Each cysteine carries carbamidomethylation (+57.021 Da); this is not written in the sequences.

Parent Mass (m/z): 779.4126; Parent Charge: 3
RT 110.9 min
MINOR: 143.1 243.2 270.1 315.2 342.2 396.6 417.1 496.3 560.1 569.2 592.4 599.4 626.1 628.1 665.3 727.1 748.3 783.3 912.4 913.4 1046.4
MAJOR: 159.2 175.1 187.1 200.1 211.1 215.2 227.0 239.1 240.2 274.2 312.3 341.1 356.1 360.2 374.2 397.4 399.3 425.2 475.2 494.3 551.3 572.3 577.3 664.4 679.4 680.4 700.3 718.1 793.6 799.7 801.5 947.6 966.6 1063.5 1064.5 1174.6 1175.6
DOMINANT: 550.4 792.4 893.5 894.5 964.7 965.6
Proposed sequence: PITSSTLTEEDVVATIEYLVR
Reliability: 0.99
Calculated mass: 2335.2159 Da
Mass error: +0.0 ppm
Share of listed intensity explained: 41%
Neutral mass: 2335.216 Da
Order not fixed by the main ion series: P1-I2, S5-L7, E9-D11, Y18-L19
Assignments: 175.1 y_1+ | 211.1 b_2+ | 274.2 y_2+ | 312.3 b_3+ | 399.3 b_4+ | 550.4 y_4+ | 569.2 b_6-H2O+ | 679.4 y_5+ | 700.3 b_7+ | 792.4 y_6+ | 801.5 b_8+ | 893.5 y_7+ | 894.5 y_7+ 13C | 947.6 y_8-NH3+ | 964.7 y_8+ | 965.6 y_8+ 13C | 1063.5 y_9+ or y_19++ | 1174.6 b_11+

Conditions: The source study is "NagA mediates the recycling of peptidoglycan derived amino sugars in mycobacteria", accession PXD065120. Organism of origin: Mycolicibacterium smegmatis. Sample conditions: material: whole cells; medium: Middlebrook 7H9; time: mid-exponential phase (OD600 0.8); genotype: wild type. Peptides were generated by digestion with trypsin. MS/MS acquired on Orbitrap Fusion. Fragments were measured at unit resolution, so match them within 0.5 m/z.